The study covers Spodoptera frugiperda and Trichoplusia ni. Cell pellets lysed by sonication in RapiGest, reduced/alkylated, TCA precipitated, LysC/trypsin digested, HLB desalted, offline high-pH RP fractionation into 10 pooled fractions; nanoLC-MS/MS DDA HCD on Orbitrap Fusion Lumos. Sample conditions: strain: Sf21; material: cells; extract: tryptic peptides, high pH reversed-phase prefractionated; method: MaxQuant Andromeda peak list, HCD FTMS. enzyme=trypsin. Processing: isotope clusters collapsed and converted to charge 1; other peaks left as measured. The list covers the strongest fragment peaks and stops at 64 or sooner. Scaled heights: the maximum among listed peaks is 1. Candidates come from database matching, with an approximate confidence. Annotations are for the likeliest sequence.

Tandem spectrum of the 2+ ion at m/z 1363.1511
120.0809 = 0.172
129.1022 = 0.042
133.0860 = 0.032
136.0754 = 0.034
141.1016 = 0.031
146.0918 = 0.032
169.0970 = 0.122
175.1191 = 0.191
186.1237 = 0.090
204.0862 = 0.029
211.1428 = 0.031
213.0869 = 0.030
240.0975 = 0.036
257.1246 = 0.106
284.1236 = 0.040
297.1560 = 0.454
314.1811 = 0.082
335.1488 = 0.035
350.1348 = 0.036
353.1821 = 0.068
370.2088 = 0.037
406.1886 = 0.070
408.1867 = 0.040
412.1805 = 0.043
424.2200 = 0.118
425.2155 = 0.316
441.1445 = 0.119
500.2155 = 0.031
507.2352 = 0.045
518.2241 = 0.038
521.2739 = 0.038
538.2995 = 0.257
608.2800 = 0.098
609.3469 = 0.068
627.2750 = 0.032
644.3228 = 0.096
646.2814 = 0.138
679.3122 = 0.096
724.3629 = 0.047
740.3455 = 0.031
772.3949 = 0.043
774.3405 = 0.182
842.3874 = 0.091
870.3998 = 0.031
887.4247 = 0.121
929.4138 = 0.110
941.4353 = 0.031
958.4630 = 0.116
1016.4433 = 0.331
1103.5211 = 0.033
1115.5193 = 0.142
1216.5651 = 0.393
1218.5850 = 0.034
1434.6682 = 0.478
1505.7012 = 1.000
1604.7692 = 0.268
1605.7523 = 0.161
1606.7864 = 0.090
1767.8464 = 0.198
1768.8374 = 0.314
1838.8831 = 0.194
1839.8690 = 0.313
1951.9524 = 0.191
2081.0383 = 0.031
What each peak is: 175.1191 is y1 | 335.1488 is y2 | 406.1886 is y3 | 507.2352 is y4 | 608.2800 is y5 | 679.3122 is y6 | 842.3874 is y7 | 929.4138 is y8 | 1016.4433 is y9 | 1115.5193 is y10 | 1216.5651 is y11 | 1434.6682 is y13 | 1505.7012 is y14 | 1604.7692 is y15 | 1767.8464 is y16 | 1838.8831 is y17 | 1951.9524 is y18 | 350.1348 is b3 | 518.2241 is b5 | 646.2814 is b6 | 774.3405 is b7 | 887.4247 is b8 | 958.4630 is b9 | 500.2155 is b5-H2O | 870.3998 is b8-NH3 | 941.4353 is b9-NH3 | 1103.5211 is b10-H2O | 141.1016 is int PA-CO | 169.0970 is int PA | 213.0869 is int DP | 257.1246 is int QQ | 284.1236 is int DPA | 297.1560 is int PAQ | 370.2088 is int QQL | 412.1805 is int DPAQ | 425.2155 is int PAQQ | 538.2995 is int PAQQL | 120.0809 is Imm-F | 136.0754 is Imm-Y | 1768.8374 is y16 13C
Call: FSDPAQQLAYVAAFTVSSYATTAC[Carbamidomethyl]R (prob. 99%)
Elemental formula: C121H181N31O39S
Monoisotopic mass: 2724.2854 Da
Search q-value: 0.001